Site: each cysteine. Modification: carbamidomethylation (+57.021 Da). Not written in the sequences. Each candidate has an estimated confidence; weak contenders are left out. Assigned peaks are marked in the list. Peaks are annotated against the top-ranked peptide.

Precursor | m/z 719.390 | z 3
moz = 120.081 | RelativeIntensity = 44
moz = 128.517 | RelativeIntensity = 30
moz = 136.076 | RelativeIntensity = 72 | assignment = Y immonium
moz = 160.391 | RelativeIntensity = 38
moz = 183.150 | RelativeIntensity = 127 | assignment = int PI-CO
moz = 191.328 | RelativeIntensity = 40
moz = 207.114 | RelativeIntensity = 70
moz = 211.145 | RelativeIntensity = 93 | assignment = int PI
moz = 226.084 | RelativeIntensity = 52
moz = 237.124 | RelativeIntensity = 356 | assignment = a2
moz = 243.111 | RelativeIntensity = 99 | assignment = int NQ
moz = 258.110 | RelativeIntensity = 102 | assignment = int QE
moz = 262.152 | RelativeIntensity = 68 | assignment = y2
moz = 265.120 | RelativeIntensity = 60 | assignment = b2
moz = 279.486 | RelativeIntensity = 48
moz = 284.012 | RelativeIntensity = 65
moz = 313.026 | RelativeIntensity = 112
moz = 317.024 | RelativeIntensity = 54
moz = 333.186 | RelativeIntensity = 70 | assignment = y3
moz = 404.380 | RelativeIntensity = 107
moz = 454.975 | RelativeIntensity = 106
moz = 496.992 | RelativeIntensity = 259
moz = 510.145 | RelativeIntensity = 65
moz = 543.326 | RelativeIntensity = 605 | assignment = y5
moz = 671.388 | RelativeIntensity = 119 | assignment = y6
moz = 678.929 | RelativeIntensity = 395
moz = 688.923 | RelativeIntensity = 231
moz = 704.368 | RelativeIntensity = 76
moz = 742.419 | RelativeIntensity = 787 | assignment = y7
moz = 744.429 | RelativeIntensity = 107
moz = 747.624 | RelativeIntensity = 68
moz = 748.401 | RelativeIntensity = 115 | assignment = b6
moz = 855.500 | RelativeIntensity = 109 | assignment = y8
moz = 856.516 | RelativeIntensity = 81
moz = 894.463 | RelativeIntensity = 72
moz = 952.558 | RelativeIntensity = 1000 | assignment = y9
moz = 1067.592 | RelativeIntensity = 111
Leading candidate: TYQELLVNQNPIAQPLASR isolated at M+1 85%
Formula: C95H155N27O30
Calculated monoisotopic mass: 2154.1433 Da
Explained intensity: 63%
Cleavages seen: 9 of 18
Protein: H/ACA ribonucleoprotein complex subunit 2 (NHP2, Q9NX24)
Protein's organism: Homo sapiens
Observed mass: 2155.148 Da (M+1 peak)

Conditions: The sample material stems from Homo sapiens. Peptides were produced with trypsin as the protease. Fragmentation | HCD.